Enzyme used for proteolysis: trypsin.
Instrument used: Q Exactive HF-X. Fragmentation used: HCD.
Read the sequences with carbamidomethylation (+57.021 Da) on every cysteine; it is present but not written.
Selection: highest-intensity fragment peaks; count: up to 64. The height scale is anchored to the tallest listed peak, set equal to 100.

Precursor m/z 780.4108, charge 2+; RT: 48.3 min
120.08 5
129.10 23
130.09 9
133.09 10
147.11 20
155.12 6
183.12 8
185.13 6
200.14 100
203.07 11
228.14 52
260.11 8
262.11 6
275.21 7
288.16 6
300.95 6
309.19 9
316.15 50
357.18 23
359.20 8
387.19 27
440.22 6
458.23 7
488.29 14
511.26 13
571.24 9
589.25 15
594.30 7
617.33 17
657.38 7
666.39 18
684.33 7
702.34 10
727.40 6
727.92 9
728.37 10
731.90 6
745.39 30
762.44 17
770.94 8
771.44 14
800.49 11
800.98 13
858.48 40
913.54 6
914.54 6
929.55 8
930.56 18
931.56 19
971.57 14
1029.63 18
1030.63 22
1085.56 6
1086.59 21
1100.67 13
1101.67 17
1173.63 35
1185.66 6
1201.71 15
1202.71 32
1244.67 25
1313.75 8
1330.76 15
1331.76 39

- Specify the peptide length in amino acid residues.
  A total of 14 residues.

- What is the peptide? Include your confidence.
  SDIASDIIQENNIK, probability 0.99

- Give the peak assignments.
  129.10 -> y1-H2O | 130.09 -> y1-NH3 | 147.11 -> y1 | 203.07 -> b2 | 288.16 -> a3 | 316.15 -> b3 | 359.20 -> a4 | 387.19 -> b4 | 488.29 -> y4 | 571.24 -> b6-H2O | 589.25 -> b6 | 617.33 -> y5 | 684.33 -> b7-H2O | 702.34 -> b7 | 728.37 -> y13-NH3 2+ | 745.39 -> y6 | 858.48 -> y7 | 971.57 -> y8 | 1086.59 -> y9 | 1173.63 -> y10 | 1244.67 -> y11

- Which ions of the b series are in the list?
  b2, b3, b4, b6 and b7.

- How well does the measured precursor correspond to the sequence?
  Referenced to the computed m/z of 780.3992, the error is +14.9 ppm.

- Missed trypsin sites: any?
  No site was missed.